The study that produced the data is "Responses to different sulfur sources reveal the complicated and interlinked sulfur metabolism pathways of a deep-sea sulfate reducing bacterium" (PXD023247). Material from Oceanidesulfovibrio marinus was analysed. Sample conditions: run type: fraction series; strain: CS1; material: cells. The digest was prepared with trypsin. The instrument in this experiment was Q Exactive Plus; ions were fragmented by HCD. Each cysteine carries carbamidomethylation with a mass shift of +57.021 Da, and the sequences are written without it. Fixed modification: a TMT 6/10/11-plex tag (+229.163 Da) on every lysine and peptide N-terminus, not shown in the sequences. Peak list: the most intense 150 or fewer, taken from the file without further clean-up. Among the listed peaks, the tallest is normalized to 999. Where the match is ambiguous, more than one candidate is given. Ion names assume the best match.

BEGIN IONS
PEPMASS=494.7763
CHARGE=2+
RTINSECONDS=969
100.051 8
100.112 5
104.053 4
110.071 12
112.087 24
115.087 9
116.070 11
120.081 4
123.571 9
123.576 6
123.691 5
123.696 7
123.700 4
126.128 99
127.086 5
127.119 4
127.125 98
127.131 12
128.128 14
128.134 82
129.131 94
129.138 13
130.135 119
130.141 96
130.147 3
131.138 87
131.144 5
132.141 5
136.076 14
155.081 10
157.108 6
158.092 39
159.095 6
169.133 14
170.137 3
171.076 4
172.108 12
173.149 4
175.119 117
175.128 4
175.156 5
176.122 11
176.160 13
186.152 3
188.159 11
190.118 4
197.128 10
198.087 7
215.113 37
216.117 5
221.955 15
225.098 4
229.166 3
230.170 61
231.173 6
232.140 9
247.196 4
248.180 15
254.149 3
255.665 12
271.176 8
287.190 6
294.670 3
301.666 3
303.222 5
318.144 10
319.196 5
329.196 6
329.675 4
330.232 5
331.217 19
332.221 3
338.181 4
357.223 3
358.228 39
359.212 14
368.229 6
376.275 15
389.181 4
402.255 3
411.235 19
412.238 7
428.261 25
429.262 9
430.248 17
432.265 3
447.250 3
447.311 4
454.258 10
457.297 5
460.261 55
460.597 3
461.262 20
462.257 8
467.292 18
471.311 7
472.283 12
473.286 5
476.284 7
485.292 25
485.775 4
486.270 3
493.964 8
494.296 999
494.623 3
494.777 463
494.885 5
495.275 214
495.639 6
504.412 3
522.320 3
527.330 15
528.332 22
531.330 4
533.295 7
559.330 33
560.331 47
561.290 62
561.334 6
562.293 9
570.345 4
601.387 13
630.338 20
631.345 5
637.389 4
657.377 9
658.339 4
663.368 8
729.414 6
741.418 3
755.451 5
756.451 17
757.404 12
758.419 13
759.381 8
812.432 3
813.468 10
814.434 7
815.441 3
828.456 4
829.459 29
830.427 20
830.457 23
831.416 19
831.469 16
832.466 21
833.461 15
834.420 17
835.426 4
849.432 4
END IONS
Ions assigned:
mz,ion
104.053,M immonium
112.087,R-NH3 immonium
126.128,tag reporter
127.119,tag reporter
127.125,tag reporter
127.131,tag reporter
128.128,tag reporter
128.134,tag reporter
129.131,tag reporter
129.138,tag reporter
130.135,tag reporter
130.141,tag reporter
130.147,tag reporter
131.138,tag reporter
131.144,tag reporter
132.141,tag reporter M+1
157.108,y1-H2O+
158.092,y1-NH3+
159.095,y1-NH3+ M+1
175.119,y1+
176.122,y1+ M+1
215.113,y2-NH3+
216.117,y2-NH3+ M+1
230.170,whole tag
231.173,whole tag M+1
232.140,y2+
254.149,int(PVG)
331.217,a1+
332.221,a1+ M+1
359.212,b1+
402.255,a2+
411.235,y4-NH3+
412.238,y4-NH3+ M+1
428.261,y4+
429.262,y4+ M+1
430.248,b2+
485.775,precursor-H2O++
494.777,precursor++
495.275,precursor++ M+1
533.295,a3+
561.290,b3+
562.293,b3+ M+1
630.338,y6+
631.345,y6+ M+1
658.339,b4+
729.414,a5+
757.404,b5+
814.434,b6+
815.441,b6+ M+1
Peptide call: EAMPVGR
Confidence in the match: high
Mods: only the fixed ones | Precursor error: +0.6 ppm | Explained intensity: 50% | Cleavages seen: 6 of 6 | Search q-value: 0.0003 | Order not shown by the fragments: none